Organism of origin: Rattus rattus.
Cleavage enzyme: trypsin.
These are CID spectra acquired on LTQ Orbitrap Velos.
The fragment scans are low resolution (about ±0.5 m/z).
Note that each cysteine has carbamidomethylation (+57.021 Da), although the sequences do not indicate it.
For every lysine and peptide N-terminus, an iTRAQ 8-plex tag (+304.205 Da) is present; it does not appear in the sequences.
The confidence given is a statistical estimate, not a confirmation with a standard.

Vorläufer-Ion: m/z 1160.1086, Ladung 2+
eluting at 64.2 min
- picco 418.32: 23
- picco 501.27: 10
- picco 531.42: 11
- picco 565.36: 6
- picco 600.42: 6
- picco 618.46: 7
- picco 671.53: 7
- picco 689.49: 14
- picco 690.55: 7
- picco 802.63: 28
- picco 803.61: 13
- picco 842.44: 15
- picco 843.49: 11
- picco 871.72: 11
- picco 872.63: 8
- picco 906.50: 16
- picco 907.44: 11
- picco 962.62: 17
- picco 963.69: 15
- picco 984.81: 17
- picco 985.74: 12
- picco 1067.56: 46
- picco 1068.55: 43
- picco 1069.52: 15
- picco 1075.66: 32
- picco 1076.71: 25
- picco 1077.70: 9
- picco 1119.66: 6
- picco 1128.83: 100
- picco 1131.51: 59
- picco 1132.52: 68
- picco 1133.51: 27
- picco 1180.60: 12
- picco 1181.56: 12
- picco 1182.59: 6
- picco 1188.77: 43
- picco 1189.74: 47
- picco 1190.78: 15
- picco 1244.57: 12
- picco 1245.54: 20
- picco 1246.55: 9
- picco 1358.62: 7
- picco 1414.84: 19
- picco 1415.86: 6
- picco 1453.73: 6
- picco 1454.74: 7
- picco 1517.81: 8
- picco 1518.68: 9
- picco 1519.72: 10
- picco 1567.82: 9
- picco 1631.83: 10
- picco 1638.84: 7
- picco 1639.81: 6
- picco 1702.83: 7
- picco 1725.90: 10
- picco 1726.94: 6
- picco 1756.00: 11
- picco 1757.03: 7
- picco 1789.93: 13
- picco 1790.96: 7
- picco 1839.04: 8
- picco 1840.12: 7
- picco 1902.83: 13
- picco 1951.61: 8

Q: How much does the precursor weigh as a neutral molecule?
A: 2318.203 Da, which is the difference m/z − 1.00728 multiplied by 2.

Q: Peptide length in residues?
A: 17 residues long.

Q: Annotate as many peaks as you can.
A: y4 = 565.36, y7 = 906.50, y9 = 1131.51, y10 = 1244.57, y12 = 1517.81, b2 = 531.42, b3 = 618.46, b4 = 689.49, b5 = 802.63, b6 = 962.62, b7 = 1075.66, b8 = 1188.77, y14-18^2 = 842.44, b3-18 = 600.42, b4-18 = 671.53, b1 or y3 = 418.32, b4 M+1 = 690.55, b5 M+1 = 803.61, y7 M+1 = 907.44, b7 M+1 = 1076.71

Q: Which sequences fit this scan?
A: {"LLSALCILPQPEDM[Oxidation]NER": "90%"}

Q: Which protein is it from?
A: Protein diaphanous homolog 1 (Diaph1, F1M775, Rattus norvegicus), residues 262 to 278 (not unique: other genes encoding it, 1).

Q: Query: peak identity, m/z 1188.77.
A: The ion b8 gives the peak at m/z 1188.77; it corresponds to the first 8 residues (LLSALCIL), charge 1+.

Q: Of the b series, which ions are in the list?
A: b2, b3, b4, b5, b6, b7 and b8.

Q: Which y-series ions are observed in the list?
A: y4, y7, y9, y10 and y12.